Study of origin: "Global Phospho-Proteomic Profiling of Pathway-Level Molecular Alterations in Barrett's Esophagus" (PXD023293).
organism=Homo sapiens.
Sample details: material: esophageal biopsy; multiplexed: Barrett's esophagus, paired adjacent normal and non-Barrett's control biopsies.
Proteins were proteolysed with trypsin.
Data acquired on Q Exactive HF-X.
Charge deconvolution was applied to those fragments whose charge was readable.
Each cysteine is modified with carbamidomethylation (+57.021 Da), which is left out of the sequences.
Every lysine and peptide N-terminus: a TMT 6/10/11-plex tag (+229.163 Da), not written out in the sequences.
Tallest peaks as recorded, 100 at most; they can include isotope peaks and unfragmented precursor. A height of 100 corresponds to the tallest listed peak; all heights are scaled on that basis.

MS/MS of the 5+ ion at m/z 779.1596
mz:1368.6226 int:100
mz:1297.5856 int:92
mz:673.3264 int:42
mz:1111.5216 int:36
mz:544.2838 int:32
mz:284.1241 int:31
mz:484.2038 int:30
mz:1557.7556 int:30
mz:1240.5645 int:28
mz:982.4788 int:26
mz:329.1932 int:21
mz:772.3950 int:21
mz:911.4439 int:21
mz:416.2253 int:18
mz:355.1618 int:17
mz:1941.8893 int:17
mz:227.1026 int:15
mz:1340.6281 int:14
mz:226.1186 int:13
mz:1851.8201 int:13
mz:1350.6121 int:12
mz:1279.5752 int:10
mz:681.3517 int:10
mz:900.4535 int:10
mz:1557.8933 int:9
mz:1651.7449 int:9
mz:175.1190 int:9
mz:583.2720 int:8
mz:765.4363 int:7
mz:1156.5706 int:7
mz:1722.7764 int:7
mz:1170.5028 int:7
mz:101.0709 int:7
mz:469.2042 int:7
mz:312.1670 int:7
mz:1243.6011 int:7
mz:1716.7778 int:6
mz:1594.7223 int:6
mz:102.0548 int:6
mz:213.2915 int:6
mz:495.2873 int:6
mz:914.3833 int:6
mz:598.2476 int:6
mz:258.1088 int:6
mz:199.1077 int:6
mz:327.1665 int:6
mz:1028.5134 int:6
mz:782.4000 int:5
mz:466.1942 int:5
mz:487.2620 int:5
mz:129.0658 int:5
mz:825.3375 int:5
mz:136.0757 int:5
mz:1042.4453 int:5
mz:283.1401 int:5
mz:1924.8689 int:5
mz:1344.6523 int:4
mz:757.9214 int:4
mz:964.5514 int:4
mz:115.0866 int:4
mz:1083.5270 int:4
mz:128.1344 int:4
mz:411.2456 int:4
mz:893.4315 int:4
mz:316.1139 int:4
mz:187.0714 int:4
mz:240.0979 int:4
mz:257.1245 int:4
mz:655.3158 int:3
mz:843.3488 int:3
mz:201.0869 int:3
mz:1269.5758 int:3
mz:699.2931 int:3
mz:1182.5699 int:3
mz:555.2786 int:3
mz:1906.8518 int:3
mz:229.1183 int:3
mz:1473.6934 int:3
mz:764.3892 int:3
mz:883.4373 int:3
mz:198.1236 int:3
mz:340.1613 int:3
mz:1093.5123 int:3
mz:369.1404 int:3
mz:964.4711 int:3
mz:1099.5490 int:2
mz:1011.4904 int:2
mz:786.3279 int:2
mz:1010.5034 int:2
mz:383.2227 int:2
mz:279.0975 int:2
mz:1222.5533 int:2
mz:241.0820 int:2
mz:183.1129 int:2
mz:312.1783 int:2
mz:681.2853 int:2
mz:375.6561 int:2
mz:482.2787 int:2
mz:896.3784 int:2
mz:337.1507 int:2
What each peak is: 175.1190 -> y(1) +R, 329.1932 -> y(3) +PG, 416.2253 -> y(4) +S, 487.2620 -> y(5) +A, 544.2838 -> y(6) +G, 673.3264 -> y(7) +E, 772.3950 -> y(8) +V, 900.4535 -> y(9) +Q, 1028.5134 -> y(10) +Q, 1099.5490 -> y(11) +A, 1156.5706 -> y(12) +G, 1243.6011 -> y(13) +S, 1344.6523 -> y(14) +T, 1473.6934 -> y(15) +E, 1716.7778 -> y(18) +GGE, 1941.8893 -> y(20) +PQ, 495.2873 -> b(3) +GAH, 681.3517 -> b(5) +GE, 782.4000 -> b(6) +T, 911.4439 -> b(7) +E, 982.4788 -> b(8) +A, 1111.5216 -> b(9) +E, 1240.5645 -> b(10) +E, 1297.5856 -> b(11) +G, 1368.6226 -> b(12) +A, 1594.7223 -> b(14) +PE, 1651.7449 -> b(15) +G, 1722.7764 -> b(16) +A, 1851.8201 -> b(17) +E, 312.1670 -> y(3)-17, 655.3158 -> y(7)-18, 1010.5034 -> y(10)-18, 1011.4904 -> y(10)-17, 1924.8689 -> y(20)-17, 764.3892 -> b(6)-18, 893.4315 -> b(7)-18, 964.4711 -> b(8)-18, 1093.5123 -> b(9)-18, 1222.5533 -> b(10)-18, 1279.5752 -> b(11)-18, 1350.6121 -> b(12)-18, 1083.5270 -> a(9), 1340.6281 -> a(12), 129.0658 -> int(GA), 187.0714 -> int(GE), 198.1236 -> int(PQ-28), 199.1077 -> int(PE-28), 201.0869 -> int(EA), 226.1186 -> int(PQ), 227.1026 -> int(PE), 229.1183 -> int(EV), 240.0979 -> int(EGA-18), 257.1245 -> int(QQ), 258.1088 -> int(EGA), 283.1401 -> int(PQG), 284.1241 -> int(PEG), 316.1139 -> int(EEG), 340.1613 -> int(PQGG), 355.1618 -> int(EGAP), 469.2042 -> int(PQGGE), 484.2038 -> int(PEGAE), 583.2720 -> int(PEGAEV), 598.2476 -> int(PQGGEE), 101.0709 -> immonium Q, 102.0548 -> immonium E, 128.1344 -> reporter ion
Matches:
1. GAHGETEAEEGAPEGAEVPQGGEETSGAQQVEGASPGR - secure, 99%
Mods: only the fixed ones
Chemical formula: C155[13C]4H248N47[15N]O66
Mass error: -0.3 ppm
Explained intensity: 84%
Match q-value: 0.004
Organism: Homo sapiens
Measured neutral mass: 3890.762 Da
Stretches of unproven order: G1-H3, G4-E5, P13-E14, P19-Q20, G21-E23, P36-G37